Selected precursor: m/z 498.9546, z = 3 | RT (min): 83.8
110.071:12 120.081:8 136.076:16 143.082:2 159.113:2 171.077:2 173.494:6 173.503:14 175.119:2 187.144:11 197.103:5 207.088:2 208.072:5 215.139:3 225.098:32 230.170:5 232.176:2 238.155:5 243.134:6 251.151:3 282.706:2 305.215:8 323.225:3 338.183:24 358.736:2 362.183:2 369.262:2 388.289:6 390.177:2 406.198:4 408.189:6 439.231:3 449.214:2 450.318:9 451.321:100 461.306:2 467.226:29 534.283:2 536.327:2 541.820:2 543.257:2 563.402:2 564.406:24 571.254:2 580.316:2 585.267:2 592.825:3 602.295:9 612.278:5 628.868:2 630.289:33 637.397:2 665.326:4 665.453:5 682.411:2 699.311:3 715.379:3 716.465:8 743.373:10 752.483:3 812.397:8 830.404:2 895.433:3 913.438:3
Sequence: SHLEYLSTLK(+304.21) - 99%
Formula: C62[13C]7H112N14[15N]2O20
Intensity explained: 74%
Cleavages seen: 8 of 9
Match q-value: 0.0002
Protein's organism: Mus musculus
Observed mass: 1493.842 Da
Order not shown by the fragments: S1-H2
Annotation: 451.321 y(1) +K(+304.21), 564.406 y(2) +L, 282.706 y(2)++, 665.453 y(3) +T, 752.483 y(4) +S, 225.098 b(2) +SH, 338.183 b(3) +L, 467.226 b(4) +E, 630.289 b(5) +Y, 743.373 b(6) +L, 830.404 b(7) +S, 207.088 b(2)-H2O, 449.214 b(4)-H2O, 612.278 b(5)-H2O, 812.397 b(7)-H2O, 913.438 b(8)-H2O, 197.103 a(2), 439.231 a(4), 602.295 a(5), 715.379 a(6), 187.144 internal-TL-CO, 215.139 internal-TL, 243.134 internal-LE, 251.151 internal-HL, 406.198 internal-LEY, 543.257 internal-HLEY, 110.071 imm. H, 136.076 imm. Y, 305.215 cleaved tag

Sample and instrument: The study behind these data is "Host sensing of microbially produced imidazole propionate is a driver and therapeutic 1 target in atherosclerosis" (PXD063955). Biological source: Mus musculus. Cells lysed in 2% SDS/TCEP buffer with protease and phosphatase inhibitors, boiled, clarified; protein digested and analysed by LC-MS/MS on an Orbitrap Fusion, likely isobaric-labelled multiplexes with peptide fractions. Digestion was done with trypsin. Spectra were acquired by HCD fragmentation; the instrument was Orbitrap Fusion.